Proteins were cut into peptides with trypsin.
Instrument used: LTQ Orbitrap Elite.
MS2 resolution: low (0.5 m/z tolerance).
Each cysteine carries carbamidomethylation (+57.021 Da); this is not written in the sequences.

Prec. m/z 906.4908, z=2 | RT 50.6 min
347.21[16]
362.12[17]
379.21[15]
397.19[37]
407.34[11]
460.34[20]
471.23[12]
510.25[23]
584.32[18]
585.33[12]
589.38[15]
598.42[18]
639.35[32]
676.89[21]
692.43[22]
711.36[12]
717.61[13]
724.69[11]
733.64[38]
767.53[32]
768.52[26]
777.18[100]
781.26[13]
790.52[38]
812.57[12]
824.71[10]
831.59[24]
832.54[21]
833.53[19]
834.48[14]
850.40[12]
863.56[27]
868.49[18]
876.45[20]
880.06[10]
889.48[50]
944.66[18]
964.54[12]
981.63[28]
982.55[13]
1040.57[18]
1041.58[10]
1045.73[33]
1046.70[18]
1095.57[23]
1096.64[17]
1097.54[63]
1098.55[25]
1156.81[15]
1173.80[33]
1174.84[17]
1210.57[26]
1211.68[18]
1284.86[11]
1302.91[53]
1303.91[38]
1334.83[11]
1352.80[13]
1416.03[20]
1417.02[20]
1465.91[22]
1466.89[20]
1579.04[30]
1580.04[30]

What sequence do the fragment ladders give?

The precursor has m/z 906.4908 and charge 2+, which gives a neutral mass of 1810.967 Da.

y fragments, read from the C-terminus, starting with one water and one proton (19.018):
y? 347.21: +328.19 = a gap that this step does not resolve
y? 460.34: +113.13 = L/I
y? 589.38: +129.04 = E
y? 717.61: +128.23 = K/Q
y? 831.59: +113.98 = N
y? 944.66: +113.07 = L/I
y? 1045.73: +101.07 = T
y? 1173.80: +128.07 = K/Q
y? 1302.91: +129.11 = E
y? 1416.03: +113.12 = L/I
How far from the last y ion to MH+? 395.94 = a gap that this step does not resolve

b series (read from the N-terminus; start 1.007, a proton):
b? 397.19: +396.18 = a gap that this step does not resolve
b? 510.25: +113.06 = L/I
b? 639.35: +129.10 = E
b? 767.53: +128.18 = K/Q
b? 868.49: +100.96 = T
b? 981.63: +113.14 = L/I
b? 1095.57: +113.94 = N
b? 1352.80: +257.23 = possibly A + W, or C(+57.02) + P, or E + K/Q, or R + T
b? 1465.91: +113.11 = L/I
b? 1579.04: +113.13 = L/I
Remainder from the last b ion to MH+ minus water: 214.92 = possibly K/Q + S, or N + T

Result: [396.18 Da]LE(K/Q)TLN(K/Q)ELL[214.92 Da], incomplete where a mass is shown. L = Leu or Ile.

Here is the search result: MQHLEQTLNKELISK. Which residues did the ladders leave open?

396.18 = MQH (calculated 396.158)
214.92 = SK (calculated 215.127)
Total: 1810.961 Da calculated, 1810.967 Da from the precursor.

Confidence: confident
Explained peaks: 347.21 -> y3 | 379.21 -> b3-H2O | 397.19 -> b3 | 460.34 -> y4 | 510.25 -> b4 | 589.38 -> y5 | 639.35 -> b5 | 717.61 -> y6 | 733.64 -> b12++ | 767.53 -> b6 | 777.18 -> y13++ | 831.59 -> y7 | 850.40 -> b7-H2O | 868.49 -> b7 | 944.66 -> y8 | 964.54 -> b8-NH3 | 981.63 -> b8 | 982.55 -> b8 M+1 | 1045.73 -> y9 | 1046.70 -> y9 M+1 | 1095.57 -> b9 | 1096.64 -> b9 M+1 | 1156.81 -> y10-NH3 | 1173.80 -> y10 | 1174.84 -> y10 M+1 | 1284.86 -> y11-H2O | 1302.91 -> y11 | 1303.91 -> y11 M+1 | 1334.83 -> b11-H2O | 1352.80 -> b11 | 1416.03 -> y12 | 1417.02 -> y12 M+1 | 1465.91 -> b12 | 1466.89 -> b12 M+1 | 1579.04 -> b13 | 1580.04 -> b13 M+1